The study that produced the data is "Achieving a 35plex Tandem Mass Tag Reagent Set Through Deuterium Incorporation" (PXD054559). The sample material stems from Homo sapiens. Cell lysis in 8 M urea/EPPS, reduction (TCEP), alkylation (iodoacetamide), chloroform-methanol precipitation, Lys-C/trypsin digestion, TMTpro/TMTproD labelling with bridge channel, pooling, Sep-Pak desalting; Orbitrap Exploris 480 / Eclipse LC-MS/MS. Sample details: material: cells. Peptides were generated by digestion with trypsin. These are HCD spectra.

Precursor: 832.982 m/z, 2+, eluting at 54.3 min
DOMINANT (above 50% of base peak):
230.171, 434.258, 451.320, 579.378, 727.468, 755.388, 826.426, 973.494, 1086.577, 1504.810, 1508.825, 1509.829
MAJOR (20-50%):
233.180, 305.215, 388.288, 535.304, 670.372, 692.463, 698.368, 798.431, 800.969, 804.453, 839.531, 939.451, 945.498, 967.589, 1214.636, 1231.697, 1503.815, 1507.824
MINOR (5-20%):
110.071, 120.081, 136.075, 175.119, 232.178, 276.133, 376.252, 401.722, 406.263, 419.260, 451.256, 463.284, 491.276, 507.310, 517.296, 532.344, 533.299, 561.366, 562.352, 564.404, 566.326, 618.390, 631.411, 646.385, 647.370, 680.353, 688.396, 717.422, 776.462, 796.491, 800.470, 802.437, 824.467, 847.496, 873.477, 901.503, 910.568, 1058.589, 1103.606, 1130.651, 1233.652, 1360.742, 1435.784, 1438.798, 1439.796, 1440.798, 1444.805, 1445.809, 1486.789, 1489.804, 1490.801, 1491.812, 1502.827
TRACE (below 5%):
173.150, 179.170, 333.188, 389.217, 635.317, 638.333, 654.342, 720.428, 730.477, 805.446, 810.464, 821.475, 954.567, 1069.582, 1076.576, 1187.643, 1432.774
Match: [+304.2071]-ETYGAFLQK[+304.2071]
Conf.: high, 99%
Modified residues: a TMTpro tag on the N-terminus and a TMTpro tag on K9
Calculated monoisotopic mass: 1663.9431 Da
Share of listed intensity explained: 53%
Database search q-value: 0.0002
Species: Homo sapiens
Measured neutral mass: 1663.949 Da
Residues whose order the peaks leave open: none
Annotation: b5 826.426, y1 451.320, b6 973.494, b1 434.258, y2 579.378, b4 755.388, b7 1086.577, y3 692.463, intact tag 305.215, b2 535.304, y6 967.589, y4 839.531, b3 698.368, b8 1214.636, a5 798.431, a6 945.498, a3 670.372, y8 1231.697, y5 910.568, a1 406.263, F immonium 120.081, y7 1130.651, y2-NH3 562.352, Y immonium 136.075, a2 507.310, a7 1058.589, precursor-NH3(2+) 824.467, b3-H2O 680.353, y2-H2O 561.366, b2-H2O 517.296, internal GAF 276.133, internal FLQ 389.217